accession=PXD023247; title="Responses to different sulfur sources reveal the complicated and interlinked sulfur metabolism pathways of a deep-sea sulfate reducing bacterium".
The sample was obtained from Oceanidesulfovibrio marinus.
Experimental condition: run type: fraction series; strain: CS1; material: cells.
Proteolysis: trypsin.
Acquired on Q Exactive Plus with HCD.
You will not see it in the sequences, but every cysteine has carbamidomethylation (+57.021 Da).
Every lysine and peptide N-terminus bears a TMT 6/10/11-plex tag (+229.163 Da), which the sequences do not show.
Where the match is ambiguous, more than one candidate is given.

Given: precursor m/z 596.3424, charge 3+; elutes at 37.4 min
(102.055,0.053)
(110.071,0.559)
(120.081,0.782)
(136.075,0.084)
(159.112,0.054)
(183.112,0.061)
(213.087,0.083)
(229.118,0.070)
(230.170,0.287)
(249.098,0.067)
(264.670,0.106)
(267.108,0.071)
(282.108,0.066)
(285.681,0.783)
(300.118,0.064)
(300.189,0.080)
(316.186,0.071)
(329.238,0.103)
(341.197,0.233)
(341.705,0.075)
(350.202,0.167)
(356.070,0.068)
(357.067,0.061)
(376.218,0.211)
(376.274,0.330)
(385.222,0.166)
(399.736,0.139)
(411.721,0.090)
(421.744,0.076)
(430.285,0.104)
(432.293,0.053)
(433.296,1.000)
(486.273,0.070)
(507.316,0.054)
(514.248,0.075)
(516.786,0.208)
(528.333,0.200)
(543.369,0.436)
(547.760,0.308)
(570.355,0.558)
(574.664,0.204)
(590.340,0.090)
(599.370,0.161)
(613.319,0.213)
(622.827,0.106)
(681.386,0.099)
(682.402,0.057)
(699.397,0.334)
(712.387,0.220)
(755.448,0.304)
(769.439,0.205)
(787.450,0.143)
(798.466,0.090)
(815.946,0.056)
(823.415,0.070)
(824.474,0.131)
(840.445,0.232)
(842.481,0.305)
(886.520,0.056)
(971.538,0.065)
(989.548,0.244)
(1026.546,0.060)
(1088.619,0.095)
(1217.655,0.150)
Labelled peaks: y1 +K (376.274); y2 +G (433.296); y3 +H (570.355); y3(2+) (285.681); y4 +E (699.397); y4(2+) (350.202); y5 +V (798.466); y5(2+) (399.736); y7(2+) +SF (516.786); y9(2+) +PD (622.827); b1 +V (329.238); b2 +T (430.285); b3 +L (543.369); b5 +PD (755.448); b6 +S (842.481); b7 +F (989.548); b8 +V (1088.619); b9 +E (1217.655); y4-18 (681.386); y4-18(2+) (341.197); b6-18 (824.474); b7-18 (971.538); parent-18(3+) (590.340); internal PD (213.087); internal VE (229.118); internal EH-18 (249.098); internal EH (267.108); internal PDS-18 (282.108); internal PDS (300.118); imm(E) (102.055); imm(H) (110.071); imm(F) (120.081); whole tag (230.170)
Sequence: VTLPDSFVEHGK [secure]
Modifications: only the fixed ones; Monoisotopic mass: 1786.0031 Da; Mass error: +1.3 ppm; Backbone bonds with an ion: 10 of 11; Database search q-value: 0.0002; Order not shown by the fragments: P4-D5